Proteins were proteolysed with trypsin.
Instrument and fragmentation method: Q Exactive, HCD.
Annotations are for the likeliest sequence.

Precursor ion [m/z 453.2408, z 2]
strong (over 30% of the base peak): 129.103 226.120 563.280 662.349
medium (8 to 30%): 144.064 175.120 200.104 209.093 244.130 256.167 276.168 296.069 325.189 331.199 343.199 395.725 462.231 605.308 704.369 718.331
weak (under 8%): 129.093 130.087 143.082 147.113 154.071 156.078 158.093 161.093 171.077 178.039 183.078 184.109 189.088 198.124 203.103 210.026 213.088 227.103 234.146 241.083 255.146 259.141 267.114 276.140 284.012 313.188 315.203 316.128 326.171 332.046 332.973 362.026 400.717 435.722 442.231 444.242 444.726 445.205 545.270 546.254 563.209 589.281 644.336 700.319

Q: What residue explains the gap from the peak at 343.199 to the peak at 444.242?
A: The gap comes to 101.043. The residue that fits is threonine (T), residue mass 101.048.

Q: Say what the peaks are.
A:
- 158.093: y1-NH3
- 175.120: y1
- 226.120: b2-H2O
- 227.103: b2-NH3
- 244.130: b2
- 259.141: y2-NH3
- 276.168: y2
- 315.203: a3
- 325.189: b3-H2O
- 326.171: b3-NH3
- 343.199: b3
- 395.725: y7^2
- 444.242: b4
- 444.726: parent-NH3^2
- 445.205: y4-NH3
- 462.231: y4
- 545.270: y5-H2O
- 546.254: y5-NH3
- 563.280: y5
- 644.336: y6-H2O
- 662.349: y6

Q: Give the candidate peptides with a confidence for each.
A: DKVTGETR (99%)

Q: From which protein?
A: Paralemmin-1 (PALM, O75781), residues 179 to 186.

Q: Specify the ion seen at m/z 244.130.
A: The ion observed at m/z 244.130 is b2. It represents the first 2 residues (DK), charge 1+.